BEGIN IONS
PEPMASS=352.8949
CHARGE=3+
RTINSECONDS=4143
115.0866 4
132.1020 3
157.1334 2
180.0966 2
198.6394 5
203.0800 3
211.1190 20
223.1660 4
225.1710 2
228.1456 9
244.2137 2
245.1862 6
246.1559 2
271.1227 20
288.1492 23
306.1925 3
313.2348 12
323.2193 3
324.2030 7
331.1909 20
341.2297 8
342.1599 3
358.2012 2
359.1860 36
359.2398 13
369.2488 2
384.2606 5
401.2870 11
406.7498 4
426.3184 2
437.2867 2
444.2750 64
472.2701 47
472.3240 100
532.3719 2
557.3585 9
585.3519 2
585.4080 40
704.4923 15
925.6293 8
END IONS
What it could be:
- MRALLARLL	99%
Chemical formula: C47H89N15O10S; Precursor mass error: -0.8 ppm; Intensity explained: 80%; Bond coverage: 8 of 8; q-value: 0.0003; Source protein: Urokinase-type plasminogen activator (PLAU, P00749); Protein positions: 1-9; Taxon: Homo sapiens
Annotated peaks: 132.1020 y1, 245.1862 y2, 401.2870 y3, 472.3240 y4, 585.4080 y5, 925.6293 y8, 288.1492 b2, 359.1860 b3, 180.0966 b3^2, 472.2701 b4, 585.3519 b5, 406.7498 b7^2, 384.2606 y3-NH3, 271.1227 b2-NH3, 342.1599 b3-NH3, 331.1909 a3, 444.2750 a4, 557.3585 a5, 228.1456 internal-RA, 341.2297 internal-RAL, 369.2488 internal-ALLA

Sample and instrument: Species: Homo sapiens. The peptides under study were measured in the absence of a protease digestion step. Instrument used: orbitrap.